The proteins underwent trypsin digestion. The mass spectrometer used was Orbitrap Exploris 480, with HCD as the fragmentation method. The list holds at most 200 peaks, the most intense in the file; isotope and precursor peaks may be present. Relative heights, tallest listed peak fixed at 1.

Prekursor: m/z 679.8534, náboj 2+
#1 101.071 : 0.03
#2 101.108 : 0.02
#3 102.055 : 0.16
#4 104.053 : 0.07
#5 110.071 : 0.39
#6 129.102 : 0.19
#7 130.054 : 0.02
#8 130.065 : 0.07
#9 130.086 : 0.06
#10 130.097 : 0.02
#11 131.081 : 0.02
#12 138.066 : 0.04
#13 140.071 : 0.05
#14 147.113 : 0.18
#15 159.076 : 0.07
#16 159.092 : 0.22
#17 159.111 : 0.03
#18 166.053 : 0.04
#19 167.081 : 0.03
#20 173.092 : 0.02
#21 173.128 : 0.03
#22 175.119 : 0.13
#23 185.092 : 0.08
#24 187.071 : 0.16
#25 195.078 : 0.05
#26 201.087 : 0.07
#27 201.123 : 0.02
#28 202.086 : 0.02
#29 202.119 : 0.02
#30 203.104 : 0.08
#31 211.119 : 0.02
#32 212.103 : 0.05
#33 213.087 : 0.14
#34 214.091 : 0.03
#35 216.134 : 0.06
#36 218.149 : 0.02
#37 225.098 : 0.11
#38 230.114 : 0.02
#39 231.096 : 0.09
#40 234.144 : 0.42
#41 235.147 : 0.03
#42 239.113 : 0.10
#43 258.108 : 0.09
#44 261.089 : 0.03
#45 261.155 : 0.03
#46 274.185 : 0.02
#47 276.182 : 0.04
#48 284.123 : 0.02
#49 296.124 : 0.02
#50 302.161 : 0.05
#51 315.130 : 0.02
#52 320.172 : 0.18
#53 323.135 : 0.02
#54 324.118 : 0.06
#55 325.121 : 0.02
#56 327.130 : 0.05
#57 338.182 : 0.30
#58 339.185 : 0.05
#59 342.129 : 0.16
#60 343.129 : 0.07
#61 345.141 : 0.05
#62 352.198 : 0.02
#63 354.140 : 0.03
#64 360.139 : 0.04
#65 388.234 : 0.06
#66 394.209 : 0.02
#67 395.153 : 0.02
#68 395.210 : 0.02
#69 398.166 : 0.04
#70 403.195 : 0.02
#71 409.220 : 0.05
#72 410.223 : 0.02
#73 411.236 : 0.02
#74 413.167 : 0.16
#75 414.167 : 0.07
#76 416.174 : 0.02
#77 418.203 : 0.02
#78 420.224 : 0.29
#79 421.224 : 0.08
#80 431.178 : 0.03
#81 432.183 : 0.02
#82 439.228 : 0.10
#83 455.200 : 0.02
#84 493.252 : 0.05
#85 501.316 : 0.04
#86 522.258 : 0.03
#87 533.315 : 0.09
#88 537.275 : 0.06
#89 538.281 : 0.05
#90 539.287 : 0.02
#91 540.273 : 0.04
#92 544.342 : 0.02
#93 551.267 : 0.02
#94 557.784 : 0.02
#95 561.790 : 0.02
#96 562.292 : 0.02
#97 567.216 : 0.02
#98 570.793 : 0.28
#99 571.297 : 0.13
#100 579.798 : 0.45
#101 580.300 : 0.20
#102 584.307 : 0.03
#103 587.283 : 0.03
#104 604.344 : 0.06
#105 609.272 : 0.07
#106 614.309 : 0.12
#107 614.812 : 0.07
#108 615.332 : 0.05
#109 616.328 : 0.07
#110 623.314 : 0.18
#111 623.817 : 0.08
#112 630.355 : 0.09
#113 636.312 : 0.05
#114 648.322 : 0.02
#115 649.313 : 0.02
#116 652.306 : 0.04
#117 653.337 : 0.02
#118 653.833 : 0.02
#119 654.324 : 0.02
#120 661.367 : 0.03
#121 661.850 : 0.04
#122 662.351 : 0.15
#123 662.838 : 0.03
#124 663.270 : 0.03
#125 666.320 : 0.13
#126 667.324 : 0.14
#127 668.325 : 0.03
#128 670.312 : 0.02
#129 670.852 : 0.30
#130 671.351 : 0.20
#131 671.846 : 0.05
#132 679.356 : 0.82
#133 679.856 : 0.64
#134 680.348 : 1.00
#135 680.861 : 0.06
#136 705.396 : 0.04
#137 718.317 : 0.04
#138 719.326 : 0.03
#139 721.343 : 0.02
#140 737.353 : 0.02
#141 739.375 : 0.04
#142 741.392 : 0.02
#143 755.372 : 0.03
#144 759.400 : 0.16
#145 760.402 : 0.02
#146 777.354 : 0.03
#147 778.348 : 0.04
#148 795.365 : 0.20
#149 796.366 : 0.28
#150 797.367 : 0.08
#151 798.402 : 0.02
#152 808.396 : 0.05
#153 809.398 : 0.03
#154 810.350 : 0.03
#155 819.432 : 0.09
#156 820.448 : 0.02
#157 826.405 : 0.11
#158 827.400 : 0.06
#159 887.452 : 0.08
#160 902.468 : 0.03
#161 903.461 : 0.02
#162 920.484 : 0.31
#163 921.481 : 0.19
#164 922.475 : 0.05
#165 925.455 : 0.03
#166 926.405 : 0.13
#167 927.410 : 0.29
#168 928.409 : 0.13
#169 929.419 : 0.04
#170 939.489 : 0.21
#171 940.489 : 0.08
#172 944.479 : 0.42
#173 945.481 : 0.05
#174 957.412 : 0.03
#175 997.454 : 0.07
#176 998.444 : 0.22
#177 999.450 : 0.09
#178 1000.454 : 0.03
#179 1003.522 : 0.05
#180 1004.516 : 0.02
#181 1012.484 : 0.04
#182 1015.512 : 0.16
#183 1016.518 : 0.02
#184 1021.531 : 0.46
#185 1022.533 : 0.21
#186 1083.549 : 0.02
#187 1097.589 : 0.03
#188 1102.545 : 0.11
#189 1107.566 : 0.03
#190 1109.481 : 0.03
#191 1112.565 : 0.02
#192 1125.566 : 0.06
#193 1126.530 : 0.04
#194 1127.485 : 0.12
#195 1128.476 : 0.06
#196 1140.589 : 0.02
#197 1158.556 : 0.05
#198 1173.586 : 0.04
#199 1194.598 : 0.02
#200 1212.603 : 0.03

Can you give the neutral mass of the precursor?
1357.692 Da, which is the difference m/z − 1.00728 multiplied by 2.

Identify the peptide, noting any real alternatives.
LSHTTNTALWSK, confident

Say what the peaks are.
[(679.856, "parent++"), (1021.531, "y9+"), (579.798, "y10++"), (234.144, "y2+"), (110.071, "immonium H"), (920.484, "y8+"), (338.182, "b3+"), (670.852, "parent-H2O++"), (420.224, "y3+"), (570.793, "y10-H2O++"), (159.092, "immonium W"), (1022.533, "y9+ 13C"), (939.489, "b9+"), (671.351, "parent-H2O++ 13C"), (580.300, "y10++ 13C"), (129.102, "y1-H2O+"), (921.481, "y8+ 13C"), (623.314, "y11++"), (147.113, "y1+"), (320.172, "b3-H2O+"), (571.297, "y10-H2O++ 13C"), (614.309, "y11-H2O++"), (826.405, "b8+"), (225.098, "int(SH)"), (239.113, "int(HT)"), (439.228, "b4+"), (819.432, "y7+"), (940.489, "b9+ 13C"), (185.092, "int(TT-H2O)"), (623.817, "y11++ 13C"), (421.224, "y3+ 13C"), (203.104, "int(TT)"), (614.812, "y11-H2O++ 13C"), (1125.566, "b10+"), (130.086, "y1-NH3+"), (216.134, "y2-H2O+"), (604.344, "y5+"), (808.396, "b8-H2O+"), (1003.522, "y9-H2O+"), (636.312, "b6-H2O+"), (339.185, "b3+ 13C"), (705.396, "y6+"), (540.273, "b5+"), (1107.566, "b10-H2O+"), (173.128, "a2+"), (1212.603, "b11+"), (235.147, "y2+ 13C"), (755.372, "b7+"), (902.468, "y8-H2O+"), (809.398, "b8-H2O+ 13C"), (411.236, "a4+"), (201.123, "b2+"), (403.195, "y3-NH3+"), (654.324, "b6+"), (1004.516, "y9-H2O+ 13C"), (1194.598, "b11-H2O+"), (1140.589, "y10-H2O+"), (101.108, "immonium K"), (737.353, "b7-H2O+"), (211.119, "int(HT-CO)"), (173.092, "int(TA)")]
Probably co-isolated: ETEAMEEQAYR/2 at m/z 678.79, with y1+ 175.119, b2+ 231.096, b3+ 360.139, y3+ 409.220, b4+ 431.178, y4+ 537.275, y5+ 666.320, y6+ 795.365, y7+ 926.405